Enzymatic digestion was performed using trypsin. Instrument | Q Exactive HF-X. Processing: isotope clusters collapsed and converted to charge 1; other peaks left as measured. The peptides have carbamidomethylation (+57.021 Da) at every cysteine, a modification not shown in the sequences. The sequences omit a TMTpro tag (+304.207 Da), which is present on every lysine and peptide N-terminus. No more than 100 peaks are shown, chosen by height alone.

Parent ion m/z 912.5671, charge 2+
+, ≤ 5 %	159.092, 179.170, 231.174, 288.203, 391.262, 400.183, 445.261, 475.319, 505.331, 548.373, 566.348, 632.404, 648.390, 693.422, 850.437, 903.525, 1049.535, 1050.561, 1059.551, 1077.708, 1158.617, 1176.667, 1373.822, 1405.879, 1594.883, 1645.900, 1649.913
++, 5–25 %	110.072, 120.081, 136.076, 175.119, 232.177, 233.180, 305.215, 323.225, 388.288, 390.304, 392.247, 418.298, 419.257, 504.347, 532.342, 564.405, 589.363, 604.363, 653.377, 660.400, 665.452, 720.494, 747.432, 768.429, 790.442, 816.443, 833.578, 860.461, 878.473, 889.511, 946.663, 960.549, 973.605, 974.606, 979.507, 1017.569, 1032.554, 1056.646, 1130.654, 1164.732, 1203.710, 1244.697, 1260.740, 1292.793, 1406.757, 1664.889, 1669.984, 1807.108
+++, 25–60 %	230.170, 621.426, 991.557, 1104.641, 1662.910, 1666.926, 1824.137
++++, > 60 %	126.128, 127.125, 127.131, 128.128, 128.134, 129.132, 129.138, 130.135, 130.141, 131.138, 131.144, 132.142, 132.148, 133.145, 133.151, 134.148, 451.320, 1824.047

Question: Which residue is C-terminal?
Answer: Lysine, symbol K.

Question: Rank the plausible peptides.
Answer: NLGASMLLVGLK (99%)

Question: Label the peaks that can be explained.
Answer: y1 +K 451.320 | y2 +L 564.405 | y3 +G 621.426 | y4 +V 720.494 | y5 +L 833.578 | y6 +L 946.663 | y7 +M 1077.708 | y8 +S 1164.732 | y10 +GA 1292.793 | y11 +L 1405.879 | b1 +N 419.257 | b2 +L 532.342 | b3 +G 589.363 | b4 +A 660.400 | b5 +S 747.432 | b6 +M 878.473 | b7 +L 991.557 | b8 +L 1104.641 | b9 +V 1203.710 | b10 +G 1260.740 | b11 +L 1373.822 | b6-H2O 860.461 | a1 391.262 | a2 504.347 | a4 632.404 | precursor 1824.137 | cleaved tag 305.215 | tag reporter 126.128 | tag reporter 127.125 | tag reporter 127.131 | tag reporter 128.128 | tag reporter 128.134 | tag reporter 129.132 | tag reporter 129.138 | tag reporter 130.135 | tag reporter 130.141 | tag reporter 131.138 | tag reporter 131.144 | tag reporter 132.142 | tag reporter 132.148 | tag reporter 133.145 | tag reporter 133.151 | tag reporter 134.148

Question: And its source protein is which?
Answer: Small ribosomal subunit protein mS27 (MRPS27, A0A9F2KVJ3), residues 202 to 213.

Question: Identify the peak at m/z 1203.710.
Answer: It is b9 at m/z 1203.710: the first 9 residues (NLGASMLLV), charge 1+.

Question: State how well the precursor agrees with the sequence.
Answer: The calculated m/z is 912.5673, so the error is -0.2 ppm.